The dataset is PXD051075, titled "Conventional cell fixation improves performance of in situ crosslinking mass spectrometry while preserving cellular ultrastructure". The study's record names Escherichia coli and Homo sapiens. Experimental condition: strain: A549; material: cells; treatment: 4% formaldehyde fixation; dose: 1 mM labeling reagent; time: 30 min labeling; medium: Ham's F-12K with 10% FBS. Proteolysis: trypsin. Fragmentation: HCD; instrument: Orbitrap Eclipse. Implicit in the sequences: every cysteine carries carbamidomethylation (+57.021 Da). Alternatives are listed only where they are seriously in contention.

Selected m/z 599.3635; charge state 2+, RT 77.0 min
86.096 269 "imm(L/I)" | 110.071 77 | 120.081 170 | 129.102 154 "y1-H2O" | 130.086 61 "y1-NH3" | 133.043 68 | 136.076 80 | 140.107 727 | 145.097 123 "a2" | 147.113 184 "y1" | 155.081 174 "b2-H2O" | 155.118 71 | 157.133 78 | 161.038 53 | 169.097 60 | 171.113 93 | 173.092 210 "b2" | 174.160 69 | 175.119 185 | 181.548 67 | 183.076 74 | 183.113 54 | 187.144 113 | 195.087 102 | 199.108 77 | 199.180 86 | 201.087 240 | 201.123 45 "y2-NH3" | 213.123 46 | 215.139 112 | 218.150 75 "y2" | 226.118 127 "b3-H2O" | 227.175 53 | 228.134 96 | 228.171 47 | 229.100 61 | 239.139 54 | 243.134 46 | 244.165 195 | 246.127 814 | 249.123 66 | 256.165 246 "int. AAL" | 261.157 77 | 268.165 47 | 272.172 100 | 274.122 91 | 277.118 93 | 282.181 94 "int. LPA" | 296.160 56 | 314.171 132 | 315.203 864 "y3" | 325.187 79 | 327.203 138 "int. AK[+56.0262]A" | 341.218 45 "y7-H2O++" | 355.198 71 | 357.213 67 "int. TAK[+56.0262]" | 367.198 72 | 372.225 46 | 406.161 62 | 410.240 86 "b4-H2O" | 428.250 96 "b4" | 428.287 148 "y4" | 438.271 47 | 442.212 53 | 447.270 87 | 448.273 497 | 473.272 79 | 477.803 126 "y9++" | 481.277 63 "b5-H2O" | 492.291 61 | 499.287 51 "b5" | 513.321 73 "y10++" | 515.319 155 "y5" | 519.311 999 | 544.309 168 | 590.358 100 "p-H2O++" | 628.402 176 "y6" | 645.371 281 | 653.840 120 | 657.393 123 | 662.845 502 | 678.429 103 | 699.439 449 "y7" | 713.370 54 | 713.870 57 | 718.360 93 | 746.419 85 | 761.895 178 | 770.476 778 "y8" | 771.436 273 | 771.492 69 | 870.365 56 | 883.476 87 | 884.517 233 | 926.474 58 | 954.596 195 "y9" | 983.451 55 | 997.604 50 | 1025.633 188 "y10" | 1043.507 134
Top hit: ATAK[+56.0262]AALSLPAK
ID confidence: 0.90
Calculated mass: 1196.7129 Da | Precursor mass error: -0.4 ppm | Intensity explained: 37% | From protein: Nucleolar and coiled-body phosphoprotein 1 (NOLC1, Q14978) | Protein positions: 449-460 | Species: Homo sapiens | Neutral mass: 1196.712 Da | Order not fixed by the main ion series: A1-T2